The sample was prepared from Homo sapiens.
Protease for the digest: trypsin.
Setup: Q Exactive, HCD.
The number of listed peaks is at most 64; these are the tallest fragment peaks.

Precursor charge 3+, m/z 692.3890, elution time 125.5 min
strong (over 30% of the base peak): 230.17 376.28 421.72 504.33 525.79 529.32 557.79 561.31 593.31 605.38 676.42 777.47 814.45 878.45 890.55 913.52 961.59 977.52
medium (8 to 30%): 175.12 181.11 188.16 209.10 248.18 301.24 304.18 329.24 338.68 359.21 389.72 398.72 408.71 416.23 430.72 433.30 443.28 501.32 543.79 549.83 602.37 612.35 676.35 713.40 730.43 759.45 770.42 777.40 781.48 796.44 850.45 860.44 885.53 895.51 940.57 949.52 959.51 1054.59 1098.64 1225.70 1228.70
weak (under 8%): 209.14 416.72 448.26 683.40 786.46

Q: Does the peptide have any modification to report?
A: Yes. To be listed: a TMT 6/10/11-plex tag on the N-terminus, oxidation on M4 and a TMT 6/10/11-plex tag on K15.

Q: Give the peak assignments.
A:
| m/z | ion |
|---|---|
| 181.11 | internal HA-CO |
| 209.10 | internal HA |
| 230.17 | whole tag |
| 359.21 | b1+ |
| 376.28 | y1+ |
| 416.23 | b2+ |
| 501.32 | a3+ |
| 504.33 | y2+ |
| 529.32 | b3+ |
| 549.83 | y8++ |
| 557.79 | b8++ |
| 593.31 | b9++ |
| 605.38 | y3+ |
| 612.35 | b4-CH4SO+ |
| 676.35 | b4+ |
| 676.42 | y4+ |
| 713.40 | b5-CH4SO+ |
| 759.45 | y5-H2O+ |
| 777.40 | b5+ |
| 777.47 | y5+ |
| 814.45 | b6-CH4SO+ |
| 850.45 | b14++ |
| 860.44 | b6-H2O+ |
| 878.45 | b6+ |
| 890.55 | y6+ |
| 913.52 | b7-CH4SO+ |
| 949.52 | a7+ |
| 959.51 | b7-H2O+ |
| 961.59 | y7+ |
| 977.52 | b7+ |
| 1098.64 | y8+ |

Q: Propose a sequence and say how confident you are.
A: [TMT6plex]-EGLM[Oxidation]TTVHAITATQK[TMT6plex], confident